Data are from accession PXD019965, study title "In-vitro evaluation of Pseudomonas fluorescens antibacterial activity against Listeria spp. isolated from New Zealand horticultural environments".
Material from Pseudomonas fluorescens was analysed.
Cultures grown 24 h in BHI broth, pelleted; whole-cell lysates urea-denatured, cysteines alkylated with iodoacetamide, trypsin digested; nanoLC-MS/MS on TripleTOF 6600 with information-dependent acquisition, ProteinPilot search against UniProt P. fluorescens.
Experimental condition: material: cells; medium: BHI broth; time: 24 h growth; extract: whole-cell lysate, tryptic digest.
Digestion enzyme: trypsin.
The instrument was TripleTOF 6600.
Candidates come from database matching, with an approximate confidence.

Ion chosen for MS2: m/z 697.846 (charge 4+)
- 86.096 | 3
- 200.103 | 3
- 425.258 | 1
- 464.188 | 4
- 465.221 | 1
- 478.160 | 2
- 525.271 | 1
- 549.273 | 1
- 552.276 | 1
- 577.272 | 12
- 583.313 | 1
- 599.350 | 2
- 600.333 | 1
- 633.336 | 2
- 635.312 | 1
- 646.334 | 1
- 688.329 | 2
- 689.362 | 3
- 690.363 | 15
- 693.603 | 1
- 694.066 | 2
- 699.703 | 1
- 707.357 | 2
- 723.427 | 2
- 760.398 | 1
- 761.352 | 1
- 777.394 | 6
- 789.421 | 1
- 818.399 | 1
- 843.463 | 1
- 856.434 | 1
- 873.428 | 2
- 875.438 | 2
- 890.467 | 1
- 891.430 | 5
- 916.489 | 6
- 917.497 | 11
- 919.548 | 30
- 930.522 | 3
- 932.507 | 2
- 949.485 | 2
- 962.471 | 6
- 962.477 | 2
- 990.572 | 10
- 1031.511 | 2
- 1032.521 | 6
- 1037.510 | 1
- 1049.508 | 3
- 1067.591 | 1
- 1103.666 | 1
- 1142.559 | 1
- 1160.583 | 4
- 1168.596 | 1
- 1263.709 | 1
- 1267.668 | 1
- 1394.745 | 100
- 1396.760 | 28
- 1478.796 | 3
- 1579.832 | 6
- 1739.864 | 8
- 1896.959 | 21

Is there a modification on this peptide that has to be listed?
Yes: cyclisation to pyroglutamate on the N-terminus, carbamidomethylation on C11 and carbamidomethylation on C15.

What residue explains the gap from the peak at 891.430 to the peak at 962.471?
The spacing comes out at 71.041. That corresponds to alanine (A), residue mass 71.037.

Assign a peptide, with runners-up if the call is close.
(-17.03)-QSHQIISNASC(+57.02)TTNC(+57.02)LAPVAQVLHR
Posterior probability: 0.99
Next best: none found

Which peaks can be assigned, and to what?
y3 = 425.258 | y6 = 723.427 | y8 = 919.548 | y9 = 990.572 | y10 = 1103.666 | y11 = 1263.709 | y12²⁺ = 689.362 | y13 = 1478.796 | y14 = 1579.832 | y15 = 1739.864 | y17²⁺ = 949.485 | b4 = 464.188 | b5 = 577.272 | b6 = 690.363 | b7 = 777.394 | b8 = 891.430 | b9 = 962.471 | b10 = 1049.508 | b8-H2O = 873.428 | b10-H2O = 1031.511 | parent-NH3⁴⁺ = 693.603 | immonium L/I = 86.096

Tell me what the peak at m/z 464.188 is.
mz=464.188; ion=b4; description=the first 4 residues (QSHQ), charge 1+

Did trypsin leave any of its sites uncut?
None present.